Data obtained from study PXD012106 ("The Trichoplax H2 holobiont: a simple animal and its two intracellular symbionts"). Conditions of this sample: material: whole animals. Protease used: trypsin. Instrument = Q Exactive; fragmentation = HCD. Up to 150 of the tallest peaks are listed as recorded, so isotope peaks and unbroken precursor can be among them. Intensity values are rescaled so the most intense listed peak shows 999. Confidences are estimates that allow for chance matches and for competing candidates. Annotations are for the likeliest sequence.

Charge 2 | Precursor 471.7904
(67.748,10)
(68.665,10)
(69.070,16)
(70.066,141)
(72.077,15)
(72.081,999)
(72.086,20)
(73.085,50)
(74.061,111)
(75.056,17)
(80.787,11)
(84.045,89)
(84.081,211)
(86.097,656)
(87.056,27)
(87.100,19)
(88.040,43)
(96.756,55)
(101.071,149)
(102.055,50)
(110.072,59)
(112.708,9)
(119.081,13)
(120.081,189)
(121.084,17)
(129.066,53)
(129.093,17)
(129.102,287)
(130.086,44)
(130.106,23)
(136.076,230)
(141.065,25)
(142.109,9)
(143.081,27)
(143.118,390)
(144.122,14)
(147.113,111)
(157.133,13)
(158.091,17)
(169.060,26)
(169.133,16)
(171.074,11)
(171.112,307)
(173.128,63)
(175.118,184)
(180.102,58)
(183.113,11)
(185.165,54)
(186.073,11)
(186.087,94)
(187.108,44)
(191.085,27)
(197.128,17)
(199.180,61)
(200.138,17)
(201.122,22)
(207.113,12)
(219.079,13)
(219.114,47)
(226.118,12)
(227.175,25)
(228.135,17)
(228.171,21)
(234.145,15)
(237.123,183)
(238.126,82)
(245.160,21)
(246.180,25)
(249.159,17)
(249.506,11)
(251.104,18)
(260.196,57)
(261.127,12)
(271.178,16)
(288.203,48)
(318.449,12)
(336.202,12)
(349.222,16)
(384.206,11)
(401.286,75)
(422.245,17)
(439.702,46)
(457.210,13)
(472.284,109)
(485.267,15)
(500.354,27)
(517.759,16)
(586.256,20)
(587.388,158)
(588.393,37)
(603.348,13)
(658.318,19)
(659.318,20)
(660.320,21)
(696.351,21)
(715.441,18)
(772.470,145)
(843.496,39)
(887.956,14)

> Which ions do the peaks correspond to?
y1 at 175.118; y2 at 288.203; y3 at 401.286; y4 at 500.354; y5 at 587.388; y6 at 715.441; y7 at 772.470; y8 at 843.496; b2 at 171.112; b3 at 228.135; y1-NH3 at 158.091; y2-NH3 at 271.178; y6-H2O^2 at 349.222; a2 at 143.118; a3 at 200.138; int AG at 129.066; int GQ at 186.087; int SV at 187.108; int LL-CO at 199.180; int LL at 227.175; imm(V) at 72.081; imm(Q-NH3) at 84.045; imm(L/I) at 86.097; imm(Q) at 101.071; imm(V) 13C at 73.085; imm(L/I) 13C at 87.100; a2 13C at 144.122; y5 13C at 588.393

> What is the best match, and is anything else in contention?
VAGQSVLLR
Conf.: 99%

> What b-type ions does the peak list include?
b2 and b3.